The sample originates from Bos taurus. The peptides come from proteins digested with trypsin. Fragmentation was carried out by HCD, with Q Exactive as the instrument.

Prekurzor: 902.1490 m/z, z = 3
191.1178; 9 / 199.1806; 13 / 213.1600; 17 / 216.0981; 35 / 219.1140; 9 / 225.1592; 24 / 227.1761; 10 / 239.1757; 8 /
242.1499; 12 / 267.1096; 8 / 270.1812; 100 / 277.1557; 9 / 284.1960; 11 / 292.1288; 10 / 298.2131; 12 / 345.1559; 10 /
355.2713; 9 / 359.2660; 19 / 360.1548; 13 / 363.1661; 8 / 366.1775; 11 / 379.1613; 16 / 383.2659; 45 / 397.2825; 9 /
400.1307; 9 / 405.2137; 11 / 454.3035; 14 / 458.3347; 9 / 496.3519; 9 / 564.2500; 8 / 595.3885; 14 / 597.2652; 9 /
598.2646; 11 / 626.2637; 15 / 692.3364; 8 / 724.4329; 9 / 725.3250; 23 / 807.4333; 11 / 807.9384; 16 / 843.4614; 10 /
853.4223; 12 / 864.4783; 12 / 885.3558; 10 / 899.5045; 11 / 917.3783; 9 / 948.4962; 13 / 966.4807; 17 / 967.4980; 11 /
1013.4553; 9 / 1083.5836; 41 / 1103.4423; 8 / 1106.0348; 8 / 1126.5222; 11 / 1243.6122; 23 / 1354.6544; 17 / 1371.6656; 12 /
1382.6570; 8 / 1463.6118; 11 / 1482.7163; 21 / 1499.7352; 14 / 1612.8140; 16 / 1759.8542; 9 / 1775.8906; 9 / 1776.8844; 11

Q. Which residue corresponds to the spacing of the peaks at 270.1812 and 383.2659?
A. Between the peaks lies a gap of 113.0847, matching leucine or isoleucine (L/I), for which the residue mass is 113.0841.

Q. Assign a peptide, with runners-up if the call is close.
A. GLVLIAFSQYLQQC(+57.02)PFDEHVKLV
ID confidence: 99%

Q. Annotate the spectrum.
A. y2-H2O = 213.1600 | b3 = 270.1812 | int. LIA = 298.2131 | int. FSQ-H2O = 345.1559 | a4 = 355.2713 | y3 = 359.2660 | int. PFD = 360.1548 | int. FSQ = 363.1661 | int. EHV = 366.1775 | int. SQY = 379.1613 | b4 = 383.2659 | int. VLIA = 397.2825 | int. QYL = 405.2137 | y4 = 458.3347 | b5 = 496.3519 | y5 = 595.3885 | y6 = 724.4329 | int. PFDEHV = 725.3250 | y9 = 1083.5836 | y10 = 1243.6122 | y11-NH3 = 1354.6544 | y11 = 1371.6656 | y12-NH3 = 1482.7163 | y12 = 1499.7352 | y13 = 1612.8140 | y14 = 1775.8906 | y14 isotope = 1776.8844

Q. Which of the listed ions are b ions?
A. b3, b4 and b5.